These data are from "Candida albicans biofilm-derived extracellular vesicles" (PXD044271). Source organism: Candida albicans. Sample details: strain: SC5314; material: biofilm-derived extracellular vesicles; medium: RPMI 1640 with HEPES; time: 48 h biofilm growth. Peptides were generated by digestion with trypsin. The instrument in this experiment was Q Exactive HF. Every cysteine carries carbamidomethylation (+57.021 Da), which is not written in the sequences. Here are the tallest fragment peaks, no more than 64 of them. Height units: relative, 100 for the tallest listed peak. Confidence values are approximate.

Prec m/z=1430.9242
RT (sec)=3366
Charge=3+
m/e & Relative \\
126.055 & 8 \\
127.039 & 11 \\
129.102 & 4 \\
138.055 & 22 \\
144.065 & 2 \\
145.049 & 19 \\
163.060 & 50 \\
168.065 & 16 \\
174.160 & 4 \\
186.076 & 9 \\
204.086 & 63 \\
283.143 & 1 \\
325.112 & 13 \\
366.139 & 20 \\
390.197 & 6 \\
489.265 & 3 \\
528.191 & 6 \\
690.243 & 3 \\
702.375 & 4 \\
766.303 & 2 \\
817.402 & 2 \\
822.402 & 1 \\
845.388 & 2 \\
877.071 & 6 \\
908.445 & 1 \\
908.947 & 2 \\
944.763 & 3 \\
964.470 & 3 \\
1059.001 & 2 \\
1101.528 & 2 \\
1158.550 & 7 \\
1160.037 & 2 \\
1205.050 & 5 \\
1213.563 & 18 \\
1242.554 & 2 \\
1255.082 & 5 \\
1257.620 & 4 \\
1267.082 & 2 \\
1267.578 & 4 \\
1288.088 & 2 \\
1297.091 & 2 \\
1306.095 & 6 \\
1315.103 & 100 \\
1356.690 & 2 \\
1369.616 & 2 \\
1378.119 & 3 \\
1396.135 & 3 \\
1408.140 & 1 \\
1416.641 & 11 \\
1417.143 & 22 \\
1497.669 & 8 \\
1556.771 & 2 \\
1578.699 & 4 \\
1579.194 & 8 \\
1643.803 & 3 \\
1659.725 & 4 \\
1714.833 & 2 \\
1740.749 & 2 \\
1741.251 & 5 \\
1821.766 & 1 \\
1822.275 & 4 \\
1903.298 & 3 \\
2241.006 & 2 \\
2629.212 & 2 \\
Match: YFGN[+1864.6342]ETASAEVVGHFDNVVGADK
Reliability: 90%
Modified residues: an N-glycan of composition HexNAc2Hex9 on N4; Elemental formula: C177H272N30O92; Mass error: -0.5 ppm; Protein match: pH-regulated antigen PRA1 (PRA1, P87020); Order not shown by the fragments: Y1-E5, A9-E10, N17-V18, G20-K23
Fragment annotation: y4 (390.197); y5 (489.265); y7 (702.375); y8 (817.402); y9 (964.470); y10 (1101.528); y11 (1158.550); y12 (1257.620); y13 (1356.690); y15 (1556.771); y16 (1643.803); y16++ (822.402); y17 (1714.833); y18++ (908.445); y1-H2O (129.102); b7-NH3 (766.303); b17-NH3 (1821.766); a2 (283.143); HexNAc fragment (138.055); HexNAc fragment (144.065); HexNAc-2H2O (168.065); HexNAc-H2O (186.076); HexNAc (204.086); HexHexNAc (366.139); Hex2HexNAc (528.191); Y1+++ (877.071); Y2+++ (944.763); Y0++ (1213.563); Y1++ (1315.103); Y2++ (1416.641); Y3++ (1497.669); Y4++ (1578.699); Y5++ (1659.725); Y1 (2629.212); y18++ iso1 (908.947); Y2++ iso1 (1417.143); Y4++ iso1 (1579.194)